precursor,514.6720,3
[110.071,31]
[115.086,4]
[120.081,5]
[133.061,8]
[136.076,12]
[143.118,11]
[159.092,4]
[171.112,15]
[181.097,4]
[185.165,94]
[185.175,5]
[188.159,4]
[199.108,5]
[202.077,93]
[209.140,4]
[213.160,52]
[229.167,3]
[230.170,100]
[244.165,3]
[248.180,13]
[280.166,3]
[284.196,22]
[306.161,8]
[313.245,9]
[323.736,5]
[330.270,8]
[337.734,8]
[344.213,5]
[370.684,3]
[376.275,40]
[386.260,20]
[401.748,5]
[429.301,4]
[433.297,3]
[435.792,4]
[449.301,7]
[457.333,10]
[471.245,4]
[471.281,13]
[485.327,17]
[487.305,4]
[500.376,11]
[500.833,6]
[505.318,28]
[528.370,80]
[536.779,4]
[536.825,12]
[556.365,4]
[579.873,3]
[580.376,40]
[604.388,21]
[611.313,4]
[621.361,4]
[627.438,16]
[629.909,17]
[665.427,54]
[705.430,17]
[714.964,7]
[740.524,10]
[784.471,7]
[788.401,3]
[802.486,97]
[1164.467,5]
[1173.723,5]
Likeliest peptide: IVAVK[TMT6plex]PTVEK[TMT6plex]
Est. probability: 0.99
Elemental formula: C66[13C]8H130N14[15N]2O18 | Monoisotopic mass: 1540.9958 Da | Error: -1.1 ppm | Explained intensity: 68% | Bond coverage: 9 of 9 | Source protein: Phosphoglycerate kinase (pgk, A0AAD0YX95) | Order not shown by the fragments: none
Assignments:
[110.071,31] unassigned
[115.086,4] unassigned
[120.081,5] unassigned
[133.061,8] unassigned
[136.076,12] unassigned
[143.118,11] int(VA-CO)
[159.092,4] unassigned
[171.112,15] int(VA)
[181.097,4] int(PT-H2O)
[185.165,94] a2
[185.175,5] unassigned
[188.159,4] unassigned
[199.108,5] int(PT)
[202.077,93] unassigned
[209.140,4] unassigned
[213.160,52] b2
[229.167,3] unassigned
[230.170,100] whole tag
[244.165,3] unassigned
[248.180,13] unassigned
[280.166,3] unassigned
[284.196,22] b3
[306.161,8] unassigned
[313.245,9] unassigned
[323.736,5] unassigned
[330.270,8] unassigned
[337.734,8] unassigned
[344.213,5] y4-H2O++
[370.684,3] unassigned
[376.275,40] y1
[386.260,20] unassigned
[401.748,5] y5++
[429.301,4] unassigned
[433.297,3] unassigned
[435.792,4] unassigned
[449.301,7] unassigned
[457.333,10] int(VK[TMT6plex])
[471.245,4] unassigned
[471.281,13] unassigned
[485.327,17] unassigned
[487.305,4] y2-H2O
[500.376,11] unassigned
[500.833,6] unassigned
[505.318,28] y2
[528.370,80] int(AVK[TMT6plex])
[536.779,4] unassigned
[536.825,12] unassigned
[556.365,4] int(K[TMT6plex]PT)
[579.873,3] unassigned
[580.376,40] y6++
[604.388,21] y3
[611.313,4] unassigned
[621.361,4] unassigned
[627.438,16] int(VAVK[TMT6plex])
[629.909,17] y7++
[665.427,54] y8++
[705.430,17] y4
[714.964,7] y9++
[740.524,10] b5
[784.471,7] y5-H2O
[788.401,3] unassigned
[802.486,97] y5
[1164.467,5] unassigned
[1173.723,5] unassigned

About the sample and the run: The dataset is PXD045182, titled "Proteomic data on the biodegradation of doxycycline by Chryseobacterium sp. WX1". Taxon: Chryseobacterium sp. P567. Recorded for this sample: strain: WX1; material: cells; time: 24 h; medium: doxycycline degradation medium. Protease for the digest: trypsin. Acquisition details: instrument Orbitrap Exploris 480, fragmentation HCD.